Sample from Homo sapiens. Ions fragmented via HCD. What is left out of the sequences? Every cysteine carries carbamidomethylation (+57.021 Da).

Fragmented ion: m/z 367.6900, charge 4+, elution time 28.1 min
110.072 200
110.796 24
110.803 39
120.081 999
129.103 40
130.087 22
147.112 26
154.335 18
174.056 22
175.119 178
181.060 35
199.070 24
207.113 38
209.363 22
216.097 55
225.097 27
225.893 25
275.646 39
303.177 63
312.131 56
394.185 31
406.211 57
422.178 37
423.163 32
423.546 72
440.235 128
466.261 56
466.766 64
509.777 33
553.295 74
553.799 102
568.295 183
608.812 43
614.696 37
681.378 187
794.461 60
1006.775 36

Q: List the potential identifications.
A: {"FSQSSHLIQHQR": "99%"}

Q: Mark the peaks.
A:
120.081  imm F
110.072  imm H
681.378  y5+
568.295  y4+
175.119  y1+
440.235  y3+
553.799  y9++ iso1
553.295  y9++
466.766  y7++ iso1
303.177  y2+
794.461  y6+
466.261  y7++
312.131  int SSH
216.097  int SQ
608.812  y10-NH3++
207.113  a2+
509.777  y8++
394.185  int QHQ
225.097  int SH

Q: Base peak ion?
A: m/z 120.081 is due to imm F, that is, the immonium ion of phenylalanine.

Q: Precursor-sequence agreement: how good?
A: The calculated m/z is 367.6917, so the error is -4.7 ppm.

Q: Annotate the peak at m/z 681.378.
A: Peak m/z 681.378 -> y5+: the last 5 residues (IQHQR), charge 1+.

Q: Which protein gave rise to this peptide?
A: Zinc finger protein 3 (ZNF3, P17036), residues 237 to 248 (shared; other genes: 1).